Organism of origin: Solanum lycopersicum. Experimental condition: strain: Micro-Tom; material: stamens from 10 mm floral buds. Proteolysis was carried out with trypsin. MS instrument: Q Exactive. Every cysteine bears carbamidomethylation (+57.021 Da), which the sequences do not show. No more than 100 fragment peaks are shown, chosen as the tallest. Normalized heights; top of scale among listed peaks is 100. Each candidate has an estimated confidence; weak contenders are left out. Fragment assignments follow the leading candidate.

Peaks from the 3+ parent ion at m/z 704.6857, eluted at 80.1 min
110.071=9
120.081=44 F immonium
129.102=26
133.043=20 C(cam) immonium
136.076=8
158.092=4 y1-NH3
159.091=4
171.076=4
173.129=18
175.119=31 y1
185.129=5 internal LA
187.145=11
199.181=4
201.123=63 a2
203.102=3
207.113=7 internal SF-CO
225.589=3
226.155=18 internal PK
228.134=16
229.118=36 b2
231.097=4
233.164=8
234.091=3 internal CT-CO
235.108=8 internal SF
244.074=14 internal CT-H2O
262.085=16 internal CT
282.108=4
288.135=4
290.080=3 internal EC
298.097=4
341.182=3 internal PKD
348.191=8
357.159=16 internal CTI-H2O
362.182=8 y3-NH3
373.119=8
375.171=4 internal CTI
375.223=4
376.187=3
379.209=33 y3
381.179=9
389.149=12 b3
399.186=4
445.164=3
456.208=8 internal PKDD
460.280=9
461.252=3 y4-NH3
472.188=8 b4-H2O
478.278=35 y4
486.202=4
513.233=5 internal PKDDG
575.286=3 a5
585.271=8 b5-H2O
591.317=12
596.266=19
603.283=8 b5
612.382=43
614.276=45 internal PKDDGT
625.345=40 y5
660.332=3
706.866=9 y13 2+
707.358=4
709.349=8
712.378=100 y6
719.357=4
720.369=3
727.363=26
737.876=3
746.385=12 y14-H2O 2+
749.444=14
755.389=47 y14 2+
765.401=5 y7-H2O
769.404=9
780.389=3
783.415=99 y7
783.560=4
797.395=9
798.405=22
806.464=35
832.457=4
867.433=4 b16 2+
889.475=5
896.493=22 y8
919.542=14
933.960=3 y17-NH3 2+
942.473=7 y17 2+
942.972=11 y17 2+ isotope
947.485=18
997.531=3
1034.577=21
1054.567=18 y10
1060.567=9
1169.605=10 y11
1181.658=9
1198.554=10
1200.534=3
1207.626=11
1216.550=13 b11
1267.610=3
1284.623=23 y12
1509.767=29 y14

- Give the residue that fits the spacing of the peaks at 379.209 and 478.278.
  A gap of 99.069 fits valine (V), residue mass 99.068.

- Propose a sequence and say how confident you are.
  1. VECTIPKDDGTLASFVGFR | 99%
Likely interfering peptide: GGLFDLGHPLLNR [z=2] - b3 (228.134), y5 (612.382), b7 (660.332), y6 (749.444), b8 (797.395), y7 (806.464), y8 (919.542), y9 (1034.577)